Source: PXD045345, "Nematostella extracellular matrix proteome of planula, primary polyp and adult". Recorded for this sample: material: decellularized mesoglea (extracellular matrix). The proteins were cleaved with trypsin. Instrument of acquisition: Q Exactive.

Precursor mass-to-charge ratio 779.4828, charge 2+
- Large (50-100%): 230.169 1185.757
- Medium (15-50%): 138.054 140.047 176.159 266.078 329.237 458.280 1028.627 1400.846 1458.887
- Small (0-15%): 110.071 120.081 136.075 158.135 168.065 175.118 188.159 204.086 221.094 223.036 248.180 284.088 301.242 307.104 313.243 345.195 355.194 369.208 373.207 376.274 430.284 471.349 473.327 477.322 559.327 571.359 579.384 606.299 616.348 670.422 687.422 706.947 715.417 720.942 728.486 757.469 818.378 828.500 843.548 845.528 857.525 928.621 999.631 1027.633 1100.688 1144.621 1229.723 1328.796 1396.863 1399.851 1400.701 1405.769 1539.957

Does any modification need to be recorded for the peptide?
Affirmative: a TMT 6/10/11-plex tag on the N-terminus and a TMT 6/10/11-plex tag on K7.

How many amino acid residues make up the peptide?
Residues: 11.

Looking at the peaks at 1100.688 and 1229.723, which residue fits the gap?
A difference of 129.035 is observed; it matches glutamate (E), residue mass 129.043.

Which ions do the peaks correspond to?
373.21 = y4 | 843.55 = y6 | 999.63 = y8 | 1100.69 = y9 | 1229.72 = y10 | 329.24 = b1 | 458.28 = b2 | 559.33 = b3 | 616.35 = b4 | 715.42 = b5 | 828.50 = b6 | 1185.76 = b7 | 670.42 = b9++ | 720.94 = b10++ | 355.19 = y4-H2O | 301.24 = a1 | 430.28 = a2 | 687.42 = a5 | 230.17 = intact tag

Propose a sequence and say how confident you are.
(tmt)-VETGVLK(tmt)PGTV (99%)

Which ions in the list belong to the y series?
y4, y6, y8, y9 and y10.

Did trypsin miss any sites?
None present.